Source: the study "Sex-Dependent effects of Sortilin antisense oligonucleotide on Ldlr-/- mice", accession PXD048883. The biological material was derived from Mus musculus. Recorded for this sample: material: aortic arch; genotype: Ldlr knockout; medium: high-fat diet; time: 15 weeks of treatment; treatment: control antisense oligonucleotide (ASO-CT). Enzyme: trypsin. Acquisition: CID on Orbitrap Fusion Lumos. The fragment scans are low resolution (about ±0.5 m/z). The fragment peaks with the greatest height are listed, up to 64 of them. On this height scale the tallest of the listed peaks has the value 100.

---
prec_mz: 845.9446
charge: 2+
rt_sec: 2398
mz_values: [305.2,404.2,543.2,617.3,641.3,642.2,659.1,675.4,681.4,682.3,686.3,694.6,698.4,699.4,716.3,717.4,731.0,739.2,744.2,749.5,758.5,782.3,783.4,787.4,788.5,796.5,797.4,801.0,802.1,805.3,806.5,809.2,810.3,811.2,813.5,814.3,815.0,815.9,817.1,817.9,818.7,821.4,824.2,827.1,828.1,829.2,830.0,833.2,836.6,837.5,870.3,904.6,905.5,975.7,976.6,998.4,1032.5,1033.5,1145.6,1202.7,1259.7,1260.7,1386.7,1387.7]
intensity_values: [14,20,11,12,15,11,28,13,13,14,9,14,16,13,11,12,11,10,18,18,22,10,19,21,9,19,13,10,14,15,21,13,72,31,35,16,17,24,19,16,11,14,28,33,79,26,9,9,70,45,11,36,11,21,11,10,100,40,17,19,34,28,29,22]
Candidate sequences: {"GM[Oxidation]VQGGLGATQSALVGTK": "99%"}
Modified residues: oxidation on M2
Backbone bonds with an ion: 10 of 17
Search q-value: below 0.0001
Source protein: Perilipin-4 (Plin4, O88492)
Protein positions: 114-131
Organism: Mus musculus
Precursor neutral mass: 1689.875 Da
Peak identities:
305.2  y(3)
404.2  y(4) or a(4)
641.3  b(7)-H2O
659.1  b(7)
675.4  y(7)
694.6  y(15)++
698.4  b(8)-H2O
716.3  b(8)
744.2  y(16)++
787.4  b(9)
788.5  b(9) 13C
836.6  parent-H2O++
870.3  b(10)-H2O
904.6  y(9)
905.5  y(9) 13C
975.7  y(10)
976.6  y(10) 13C
998.4  b(11)-H2O
1032.5  y(11)
1033.5  y(11) 13C
1145.6  y(12)
1202.7  y(13)
1259.7  y(14)
1260.7  y(14) 13C
1386.7  b(15)